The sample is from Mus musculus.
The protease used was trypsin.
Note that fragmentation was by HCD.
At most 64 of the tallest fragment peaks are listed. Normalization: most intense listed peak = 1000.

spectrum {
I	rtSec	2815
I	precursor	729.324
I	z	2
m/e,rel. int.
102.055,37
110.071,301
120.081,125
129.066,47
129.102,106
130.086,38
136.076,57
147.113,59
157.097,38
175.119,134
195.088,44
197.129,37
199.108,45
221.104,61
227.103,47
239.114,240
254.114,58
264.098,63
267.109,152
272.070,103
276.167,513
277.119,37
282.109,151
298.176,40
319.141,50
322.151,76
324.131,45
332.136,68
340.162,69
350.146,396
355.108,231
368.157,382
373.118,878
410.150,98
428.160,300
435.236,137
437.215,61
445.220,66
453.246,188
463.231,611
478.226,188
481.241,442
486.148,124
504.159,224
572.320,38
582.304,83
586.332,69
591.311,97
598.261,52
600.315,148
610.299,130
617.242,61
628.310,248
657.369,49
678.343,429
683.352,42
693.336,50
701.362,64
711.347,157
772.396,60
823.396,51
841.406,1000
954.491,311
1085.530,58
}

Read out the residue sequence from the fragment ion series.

Since the precursor at m/z 729.324 has charge 2+, its neutral mass is 1456.633 Da.

y-ion series, C-terminus onward, starting at 19.018 (water plus a proton):
y1 175.119: +156.101 = R
y2 276.167: +101.048 = T
y4 478.226: +202.059 = tentatively A + M, or D + S, order unknown
y5 591.311: +113.085 = L/I
y6 678.343: +87.032 = S
y7 841.406: +163.063 = Y
y8 954.491: +113.085 = L/I
y9 1085.530: +131.039 = M
The last y ion falls 372.11 short of MH+, which corresponds to an open gap

b series, reading in from the N-terminus, initial value a proton (1.007):
b ion 272.070: +271.063 = an open gap
b ion 373.118: +101.048 = T
b ion 504.159: +131.041 = M
b ion 617.242: +113.083 = L/I

Together the steps give {271.063}TMLYSL{202.059}TR, with each open stretch written as its mass. Mass does not tell L from I, so L stands for either.

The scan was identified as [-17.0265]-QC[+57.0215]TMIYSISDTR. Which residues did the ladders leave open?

[-17.0265]-QC[+57.0215] accounts for the 271.063 gap (calc. 271.063).
SD accounts for the 202.059 gap (calc. 202.059).
Total: 1456.633 Da calculated, 1456.633 Da from the precursor.

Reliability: 0.99
Fragment annotation:
imm Y	136.076
y1	175.119
b2	272.070
y2	276.167
b3-H2O	355.108
b3	373.118
y4	478.226
b4-H2O	486.148
b4	504.159
y5	591.311
b5	617.242
y6	678.343
y7-H2O	823.396
y7	841.406
y8	954.491
y9	1085.530